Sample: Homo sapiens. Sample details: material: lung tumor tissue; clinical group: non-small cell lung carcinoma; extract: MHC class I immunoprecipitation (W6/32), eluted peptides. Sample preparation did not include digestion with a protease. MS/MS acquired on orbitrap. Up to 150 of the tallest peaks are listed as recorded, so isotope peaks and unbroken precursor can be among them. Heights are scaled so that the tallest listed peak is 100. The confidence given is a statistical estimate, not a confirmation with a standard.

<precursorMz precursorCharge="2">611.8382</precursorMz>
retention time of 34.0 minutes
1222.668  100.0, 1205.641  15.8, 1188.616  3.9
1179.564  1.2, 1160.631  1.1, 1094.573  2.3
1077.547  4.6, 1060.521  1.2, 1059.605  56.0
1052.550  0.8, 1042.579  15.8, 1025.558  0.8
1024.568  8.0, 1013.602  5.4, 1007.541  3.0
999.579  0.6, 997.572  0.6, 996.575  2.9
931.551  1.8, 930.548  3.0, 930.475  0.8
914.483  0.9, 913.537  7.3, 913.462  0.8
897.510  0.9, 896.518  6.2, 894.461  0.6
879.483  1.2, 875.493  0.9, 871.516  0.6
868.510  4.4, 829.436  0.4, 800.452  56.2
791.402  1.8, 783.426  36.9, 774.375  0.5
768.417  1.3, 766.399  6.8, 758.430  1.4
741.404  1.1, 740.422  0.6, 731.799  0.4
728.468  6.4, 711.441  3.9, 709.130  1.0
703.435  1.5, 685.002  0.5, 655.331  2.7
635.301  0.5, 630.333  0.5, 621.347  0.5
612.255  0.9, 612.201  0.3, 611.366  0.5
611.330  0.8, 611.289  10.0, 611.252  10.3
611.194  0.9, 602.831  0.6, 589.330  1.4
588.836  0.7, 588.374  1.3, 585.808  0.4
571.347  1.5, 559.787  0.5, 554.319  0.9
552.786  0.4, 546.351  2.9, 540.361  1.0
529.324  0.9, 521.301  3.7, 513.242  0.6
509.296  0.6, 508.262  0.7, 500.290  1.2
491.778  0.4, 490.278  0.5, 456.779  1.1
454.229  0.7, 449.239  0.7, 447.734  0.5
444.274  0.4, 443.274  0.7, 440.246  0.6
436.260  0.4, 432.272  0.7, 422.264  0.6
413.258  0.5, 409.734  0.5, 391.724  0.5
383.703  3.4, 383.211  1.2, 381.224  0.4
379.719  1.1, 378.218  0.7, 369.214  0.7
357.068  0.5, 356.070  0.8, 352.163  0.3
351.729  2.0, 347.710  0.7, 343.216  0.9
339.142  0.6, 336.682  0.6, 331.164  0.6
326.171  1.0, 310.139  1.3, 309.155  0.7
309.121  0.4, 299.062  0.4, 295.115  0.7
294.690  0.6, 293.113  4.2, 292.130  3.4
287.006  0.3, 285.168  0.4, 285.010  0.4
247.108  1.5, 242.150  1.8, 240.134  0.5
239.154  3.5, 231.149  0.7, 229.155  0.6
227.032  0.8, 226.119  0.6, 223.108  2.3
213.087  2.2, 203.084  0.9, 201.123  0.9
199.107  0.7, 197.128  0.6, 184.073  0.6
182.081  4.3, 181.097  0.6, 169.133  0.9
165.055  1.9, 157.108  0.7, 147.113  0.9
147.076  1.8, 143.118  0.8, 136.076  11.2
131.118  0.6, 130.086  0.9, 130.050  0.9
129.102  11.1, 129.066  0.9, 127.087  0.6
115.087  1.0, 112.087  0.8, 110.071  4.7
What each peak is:
- 182.081: y1
- 310.139: y2
- 635.301: y5
- 791.402: y6
- 1094.573: y8
- 432.272: b3
- 588.374: b4
- 294.690: b4^2
- 343.216: b5^2
- 800.452: b6
- 913.537: b7
- 521.301: b8^2
- 292.130: y2-18
- 293.113: y2-17
- 774.375: y6-17
- 930.475: y7-17
- 1077.547: y8-17
- 571.347: b4-17
- 783.426: b6-17
- 391.724: b6-18^2
- 1024.568: b8-17
- 602.831: parent-18^2
- 1222.668: parent
- 326.171: internal-PDI
- 454.229: internal-PDIQ
- 112.087: Imm-R-17
- 136.076: Imm-Y
Likeliest peptide: KFRRPDIQY 99%
Formula: C56H87N17O14 | Calculated monoisotopic mass: 1221.6618 Da | Error: +0.0 ppm | Matched intensity: 49% | Bonds covered: 7 of 8 | From protein: Osteopontin (SPP1, P10451) | Precursor neutral mass: 1221.662 Da